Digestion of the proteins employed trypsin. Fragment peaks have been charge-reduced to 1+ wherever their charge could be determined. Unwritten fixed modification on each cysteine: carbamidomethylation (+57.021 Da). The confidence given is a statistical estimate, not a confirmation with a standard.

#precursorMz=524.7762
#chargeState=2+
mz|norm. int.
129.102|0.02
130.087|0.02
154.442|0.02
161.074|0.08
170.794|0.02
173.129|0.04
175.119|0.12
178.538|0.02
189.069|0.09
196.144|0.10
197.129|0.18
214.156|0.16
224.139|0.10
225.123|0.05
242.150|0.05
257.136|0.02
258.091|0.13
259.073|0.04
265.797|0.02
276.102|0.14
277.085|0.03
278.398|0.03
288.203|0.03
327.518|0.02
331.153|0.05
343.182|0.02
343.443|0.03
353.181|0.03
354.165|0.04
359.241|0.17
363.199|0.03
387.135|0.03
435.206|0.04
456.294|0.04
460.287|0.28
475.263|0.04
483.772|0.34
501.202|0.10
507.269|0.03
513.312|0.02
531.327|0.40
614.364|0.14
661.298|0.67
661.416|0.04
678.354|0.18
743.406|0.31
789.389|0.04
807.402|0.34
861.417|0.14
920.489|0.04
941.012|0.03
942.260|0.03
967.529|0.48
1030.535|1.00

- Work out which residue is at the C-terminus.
  Arginine (R)

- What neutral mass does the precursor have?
  1047.538 Da, found by subtracting 1.00728 from the m/z and multiplying the difference by 2.

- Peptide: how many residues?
  Peptide length = 9 residues.

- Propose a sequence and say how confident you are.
  QLEM(+15.99)ATALR 99%

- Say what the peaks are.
  y1+ = 175.119, a2+ = 214.156, b2-H2O+ = 224.139, b2-NH3+ = 225.123, b2+ = 242.150, y2+ = 288.203, b3-H2O+ = 353.181, b3-NH3+ = 354.165, y3+ = 359.241, y4+ = 460.287, b4-NH3+ = 501.202, y5-H2O+ = 513.312, y5+ = 531.327, y6-CH4SO+ = 614.364, y6+ = 678.354, y7-CH4SO+ = 743.406, y7-H2O+ = 789.389, y7+ = 807.402, y8+ = 920.489

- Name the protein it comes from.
  Multifunctional protein ADE2 (LOC113494584, A0A7E5VKG6, Trichoplusia ni), residues 406 to 414.

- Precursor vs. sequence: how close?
  The computed m/z is 524.7764; the error is therefore -0.4 ppm.

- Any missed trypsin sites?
  No missed sites.